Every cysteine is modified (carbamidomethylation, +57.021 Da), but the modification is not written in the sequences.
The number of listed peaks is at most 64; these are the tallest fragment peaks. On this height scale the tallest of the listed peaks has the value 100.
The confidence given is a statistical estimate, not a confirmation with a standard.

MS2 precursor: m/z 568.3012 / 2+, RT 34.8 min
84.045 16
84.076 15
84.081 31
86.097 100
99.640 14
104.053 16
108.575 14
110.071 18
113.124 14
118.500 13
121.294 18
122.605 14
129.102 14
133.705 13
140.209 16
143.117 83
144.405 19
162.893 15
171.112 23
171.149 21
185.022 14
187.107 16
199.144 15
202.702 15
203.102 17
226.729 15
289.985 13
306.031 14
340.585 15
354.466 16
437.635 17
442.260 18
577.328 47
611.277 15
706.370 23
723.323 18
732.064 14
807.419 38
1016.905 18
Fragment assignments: 577.328: y5+, 706.370: y6+, 807.419: y7+, 171.112: b2+, 143.117: a2+, 84.045: imm. E-H2O, 86.097: imm. L/I
Leading candidate: GLGTTESTLTR
Reliability: 90%
Modifications: none
Molecular formula: C46H82N14O19
Share of listed intensity explained: 39%
Bond coverage: 4 of 10
From protein: Annexin (anxa3b, A0A671W8I4)
Observed mass: 1134.588 Da

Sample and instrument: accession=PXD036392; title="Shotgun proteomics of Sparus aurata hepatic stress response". The sample was obtained from Sparus aurata. Conditions of this sample: material: liver; trial: overcrowding; time: 54 days. Digestion was done with trypsin. Acquisition was done on Q Exactive.